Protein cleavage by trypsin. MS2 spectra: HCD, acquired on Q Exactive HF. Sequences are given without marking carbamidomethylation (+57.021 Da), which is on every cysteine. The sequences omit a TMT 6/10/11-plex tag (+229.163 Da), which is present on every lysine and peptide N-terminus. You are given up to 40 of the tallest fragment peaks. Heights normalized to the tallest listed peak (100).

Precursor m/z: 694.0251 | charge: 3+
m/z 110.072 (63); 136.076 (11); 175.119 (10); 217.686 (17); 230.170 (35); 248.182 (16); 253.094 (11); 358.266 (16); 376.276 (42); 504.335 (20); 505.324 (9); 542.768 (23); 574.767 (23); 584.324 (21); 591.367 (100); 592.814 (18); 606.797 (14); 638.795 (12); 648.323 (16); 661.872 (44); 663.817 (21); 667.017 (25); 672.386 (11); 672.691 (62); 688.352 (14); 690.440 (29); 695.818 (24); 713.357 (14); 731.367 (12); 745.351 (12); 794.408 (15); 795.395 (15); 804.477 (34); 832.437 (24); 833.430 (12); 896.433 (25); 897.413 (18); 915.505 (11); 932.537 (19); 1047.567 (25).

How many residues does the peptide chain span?
Residues: 14.

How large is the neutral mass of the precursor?
From (m/z − 1.00728) × 3 we get 2079.053 Da.

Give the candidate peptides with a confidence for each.
M(+15.99)VGDFTHDQNVSQK, 99%

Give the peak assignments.
y3: 591.37
immonium H: 110.07
precursor-64^3: 672.69
y1: 376.28
intact tag: 230.17
y5: 804.48
y4: 690.44
y7: 1047.57
b6: 896.43
b10^2: 695.82
b6-64: 832.44
b8^2: 574.77
b4-64: 584.32
y2: 504.34
y6: 932.54
y8^2: 592.81
b4: 648.32
y1-18: 358.27
b5: 795.40
precursor-17^3: 688.35
b9^2: 638.80
b11^2: 745.35
y6-17: 915.51
HD internal: 253.09

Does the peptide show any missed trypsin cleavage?
None were missed.

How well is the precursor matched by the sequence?
Theory gives m/z 694.0226; the error is then +3.5 ppm.

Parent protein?
Nucleoporin 205 (Nup205, A0A8I5ZJ67), residues 974 to 987.

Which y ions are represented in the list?
y1, y2, y3, y4, y5, y6, y7 and y8.